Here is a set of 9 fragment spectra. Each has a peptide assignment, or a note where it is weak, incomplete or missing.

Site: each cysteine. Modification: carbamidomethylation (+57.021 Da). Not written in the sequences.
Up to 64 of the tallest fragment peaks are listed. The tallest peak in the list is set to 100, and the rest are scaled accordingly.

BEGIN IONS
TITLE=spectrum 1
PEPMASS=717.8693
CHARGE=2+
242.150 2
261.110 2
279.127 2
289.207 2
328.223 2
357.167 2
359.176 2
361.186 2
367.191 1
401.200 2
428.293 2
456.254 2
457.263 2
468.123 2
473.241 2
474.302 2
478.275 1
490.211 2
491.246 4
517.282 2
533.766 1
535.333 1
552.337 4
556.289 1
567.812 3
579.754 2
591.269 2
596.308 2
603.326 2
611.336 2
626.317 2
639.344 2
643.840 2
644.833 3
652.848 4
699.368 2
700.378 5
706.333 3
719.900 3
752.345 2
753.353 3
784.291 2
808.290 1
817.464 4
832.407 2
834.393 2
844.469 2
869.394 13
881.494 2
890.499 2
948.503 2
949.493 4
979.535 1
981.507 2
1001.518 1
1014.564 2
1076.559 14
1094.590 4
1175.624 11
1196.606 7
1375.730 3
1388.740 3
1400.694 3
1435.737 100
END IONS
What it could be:
1. MQVQMK(+86.04)ELWR (confidence 40%)
Labelled peaks: 603.326 (y4) | 817.464 (y5) | 948.503 (y6) | 1076.559 (y7) | 1175.624 (y8) | 359.176 (b3) | 832.407 (b6) | 643.840 (y9-NH3++)

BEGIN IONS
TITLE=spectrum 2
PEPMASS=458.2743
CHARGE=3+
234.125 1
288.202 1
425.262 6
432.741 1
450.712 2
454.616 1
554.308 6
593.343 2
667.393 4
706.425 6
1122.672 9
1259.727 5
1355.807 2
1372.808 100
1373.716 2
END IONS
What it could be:
1. LHK(+86.04)QLIEHLR (confidence 90%)
Elemental formula: C62H105N19O16
Backbone bonds with an ion: 7 of 9
Residues the ladder does not order: K3-Q4, L9-R10
Labelled peaks: 288.202 (y2) | 425.262 (y3) | 554.308 (y4) | 667.393 (y5) | 1122.672 (y8) | 1259.727 (y9) | 593.343 (b4) | 706.425 (b5) | 1372.808 (p)

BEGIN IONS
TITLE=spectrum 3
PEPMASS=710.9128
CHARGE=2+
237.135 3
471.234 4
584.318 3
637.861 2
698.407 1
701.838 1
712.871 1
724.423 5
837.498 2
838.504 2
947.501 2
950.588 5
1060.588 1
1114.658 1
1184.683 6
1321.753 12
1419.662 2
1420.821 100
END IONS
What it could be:
1. VHAYIISYLK(+86.04)K (confidence 90%)
Elemental formula: C69H109N15O17
Backbone bonds with an ion: 8 of 10
Residues the ladder does not order: A3-Y4, S7-Y8
Labelled peaks: 724.423 (y5) | 837.498 (y6) | 950.588 (y7) | 1184.683 (y9) | 1321.753 (y10) | 237.135 (b2) | 471.234 (b4) | 584.318 (b5) | 947.501 (b8) | 1060.588 (b9) | 637.861 (b10++) | 1420.821 (p) | 838.504 (y6 isotope)

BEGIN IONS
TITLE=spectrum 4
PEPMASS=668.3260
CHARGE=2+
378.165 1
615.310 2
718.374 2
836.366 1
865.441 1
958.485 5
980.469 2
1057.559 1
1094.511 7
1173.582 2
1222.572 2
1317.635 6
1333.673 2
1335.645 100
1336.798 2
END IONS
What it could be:
1. LQNDFAEK(+86.04)ER (confidence 40%)
Labelled peaks: 718.374 (y5) | 865.441 (y6) | 980.469 (y7) | 1094.511 (y8) | 1222.572 (y9)

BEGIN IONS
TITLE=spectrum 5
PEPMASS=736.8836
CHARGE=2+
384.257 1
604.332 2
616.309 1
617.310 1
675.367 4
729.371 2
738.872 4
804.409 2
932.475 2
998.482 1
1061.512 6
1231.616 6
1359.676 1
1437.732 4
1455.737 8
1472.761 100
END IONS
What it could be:
1. LQGLEQEAENK(+86.04)K (confidence 80%)
2. LQGLEQEAENKK(+86.04) (confidence 5%)
Labelled peaks, assuming the first: 604.332 (y4) | 675.367 (y5) | 804.409 (y6) | 932.475 (y7) | 1061.512 (y8) | 1231.616 (y10) | 616.309 (y10++) | 1359.676 (y11) | 998.482 (b9) | 1472.761 (p)

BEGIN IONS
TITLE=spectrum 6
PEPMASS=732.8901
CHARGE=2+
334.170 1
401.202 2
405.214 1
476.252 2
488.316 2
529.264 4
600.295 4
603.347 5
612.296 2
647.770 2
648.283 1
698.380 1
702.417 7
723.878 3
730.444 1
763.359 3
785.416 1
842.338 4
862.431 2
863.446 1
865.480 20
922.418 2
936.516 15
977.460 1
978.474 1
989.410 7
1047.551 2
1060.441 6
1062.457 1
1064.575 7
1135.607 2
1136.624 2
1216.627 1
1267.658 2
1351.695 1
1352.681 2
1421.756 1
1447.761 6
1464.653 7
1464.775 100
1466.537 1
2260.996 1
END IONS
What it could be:
1. LSEAQAYVDK(+86.04)VR (confidence 90%)
Elemental formula: C64H105N17O22
Backbone bonds with an ion: 8 of 11
Residues the ladder does not order: S2-E3, K10-R12
Labelled peaks: 488.316 (y3) | 603.347 (y4) | 702.417 (y5) | 865.480 (y6) | 936.516 (y7) | 1064.575 (y8) | 1135.607 (y9) | 1351.695 (y11) | 401.202 (b4) | 529.264 (b5) | 600.295 (b6) | 763.359 (b7) | 862.431 (b8) | 977.460 (b9) | 1047.551 (y8-NH3) | 723.878 (p-H2O++) | 1464.775 (p)

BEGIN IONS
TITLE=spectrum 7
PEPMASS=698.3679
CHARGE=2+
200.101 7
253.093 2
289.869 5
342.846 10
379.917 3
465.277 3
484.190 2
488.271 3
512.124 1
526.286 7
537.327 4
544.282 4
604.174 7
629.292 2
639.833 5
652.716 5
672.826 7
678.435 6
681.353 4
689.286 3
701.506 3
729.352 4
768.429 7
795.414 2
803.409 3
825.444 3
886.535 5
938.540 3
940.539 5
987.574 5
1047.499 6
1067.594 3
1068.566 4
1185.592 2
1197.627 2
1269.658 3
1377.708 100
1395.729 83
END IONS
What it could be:
1. QAEEIGEK(+86.04)LHR (confidence 35%)
Labelled peaks: 768.429 (y5) | 825.444 (y6) | 938.540 (y7) | 1067.594 (y8) | 200.101 (b2)

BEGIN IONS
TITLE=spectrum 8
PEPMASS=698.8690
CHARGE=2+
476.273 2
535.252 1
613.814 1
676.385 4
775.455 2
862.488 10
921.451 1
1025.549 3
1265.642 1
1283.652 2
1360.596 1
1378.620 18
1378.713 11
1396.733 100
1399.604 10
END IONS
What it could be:
1. IGSNYSVK(+72.02)TVEK (confidence 90%)
Elemental formula: C61H101N15O22
Backbone bonds with an ion: 7 of 11
Residues the ladder does not order: S3-N4, T9-K12
Labelled peaks: 476.273 (y4) | 676.385 (y5) | 775.455 (y6) | 862.488 (y7) | 1025.549 (y8) | 613.814 (y10++) | 1283.652 (y11) | 535.252 (b5) | 921.451 (b8) | 1265.642 (y11-H2O) | 1396.733 (p)

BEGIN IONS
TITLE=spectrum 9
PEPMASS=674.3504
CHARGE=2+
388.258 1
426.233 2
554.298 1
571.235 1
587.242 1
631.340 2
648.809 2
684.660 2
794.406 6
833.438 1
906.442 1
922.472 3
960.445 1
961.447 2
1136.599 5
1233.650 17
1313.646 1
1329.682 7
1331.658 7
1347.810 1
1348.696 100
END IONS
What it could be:
1. NPK(+86.04)QYQDLGAK (confidence 90%)
Elemental formula: C59H94N16O20
Backbone bonds with an ion: 6 of 10
Residues the ladder does not order: Q6-D7, L8-K11
Labelled peaks: 388.258 (y4) | 631.340 (y6) | 794.406 (y7) | 922.472 (y8) | 1136.599 (y9) | 1233.650 (y10) | 426.233 (b3) | 554.298 (b4) | 960.445 (b7)

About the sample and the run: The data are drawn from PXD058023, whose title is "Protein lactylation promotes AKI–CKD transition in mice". Sample species: Mus musculus. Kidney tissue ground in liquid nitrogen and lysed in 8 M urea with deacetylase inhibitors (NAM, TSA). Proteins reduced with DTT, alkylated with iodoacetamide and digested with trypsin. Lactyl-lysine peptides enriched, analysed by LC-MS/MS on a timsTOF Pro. The proteins underwent trypsin digestion. Analysis was carried out on timsTOF Pro. The peak lists were processed by MaxQuant, which moves fragments of known charge to their 1+ m/z.